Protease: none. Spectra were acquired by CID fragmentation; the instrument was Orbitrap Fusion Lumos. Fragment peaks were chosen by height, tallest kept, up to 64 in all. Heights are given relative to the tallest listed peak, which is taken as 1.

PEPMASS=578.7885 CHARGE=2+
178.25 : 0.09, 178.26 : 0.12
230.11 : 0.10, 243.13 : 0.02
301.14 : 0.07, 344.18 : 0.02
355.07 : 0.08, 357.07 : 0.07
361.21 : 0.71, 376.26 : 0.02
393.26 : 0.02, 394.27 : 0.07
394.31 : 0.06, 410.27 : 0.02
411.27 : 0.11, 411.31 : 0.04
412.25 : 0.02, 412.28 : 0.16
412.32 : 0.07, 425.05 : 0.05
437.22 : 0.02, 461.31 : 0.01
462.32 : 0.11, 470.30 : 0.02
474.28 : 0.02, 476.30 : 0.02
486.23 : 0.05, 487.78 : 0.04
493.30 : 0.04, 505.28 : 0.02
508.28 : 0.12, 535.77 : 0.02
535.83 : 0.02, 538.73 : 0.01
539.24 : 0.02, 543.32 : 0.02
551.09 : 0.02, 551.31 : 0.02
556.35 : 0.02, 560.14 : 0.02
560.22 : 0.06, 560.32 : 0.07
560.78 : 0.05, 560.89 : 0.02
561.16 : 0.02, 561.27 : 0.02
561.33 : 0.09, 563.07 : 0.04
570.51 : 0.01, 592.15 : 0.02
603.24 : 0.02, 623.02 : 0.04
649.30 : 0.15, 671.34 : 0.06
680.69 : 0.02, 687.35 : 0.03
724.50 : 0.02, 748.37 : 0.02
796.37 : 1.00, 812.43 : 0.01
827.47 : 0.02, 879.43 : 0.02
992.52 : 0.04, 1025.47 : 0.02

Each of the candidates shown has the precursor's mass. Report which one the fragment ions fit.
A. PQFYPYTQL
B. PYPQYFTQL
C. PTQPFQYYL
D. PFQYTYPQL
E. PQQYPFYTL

(B)

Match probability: 98%
Labelled peaks: y3 at 361.21 | y4 at 508.28 | y5 at 671.34 | b4 at 486.23 | b5 at 649.30 | b6 at 796.37 | b8 at 1025.47 | y2-NH3 at 243.13 | y3-NH3 at 344.18 | TQ internal at 230.11